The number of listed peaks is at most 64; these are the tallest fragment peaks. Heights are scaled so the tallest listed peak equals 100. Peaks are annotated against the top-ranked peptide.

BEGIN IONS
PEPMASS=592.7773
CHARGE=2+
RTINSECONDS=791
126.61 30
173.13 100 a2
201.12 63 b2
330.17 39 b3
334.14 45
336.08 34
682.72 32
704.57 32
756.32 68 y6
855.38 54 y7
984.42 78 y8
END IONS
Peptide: SLEVYESDSR
Assignment confidence: good
Mass error: +3.7 ppm | Explained intensity: 70% | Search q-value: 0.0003 | Source protein: Alpha-1,4 glucan phosphorylase (CPZ25_008415, A0A4P9C7E7) | Location: 716-725 | Precursor neutral mass: 1183.540 Da | Order not shown by the fragments: S1-L2, Y5-R10

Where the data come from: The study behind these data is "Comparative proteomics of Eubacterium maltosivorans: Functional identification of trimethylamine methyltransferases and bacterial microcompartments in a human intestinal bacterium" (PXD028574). The sample comes from Eubacterium maltosivorans. Conditions of this sample: material: cells; medium: basal medium with 2.5 g/L peptone and 2.5 g/L yeast extract; treatment: carnitine; dose: 20 mM; time: late exponential phase. Proteolytic enzyme: trypsin. Acquisition: HCD on Orbitrap Exploris 480.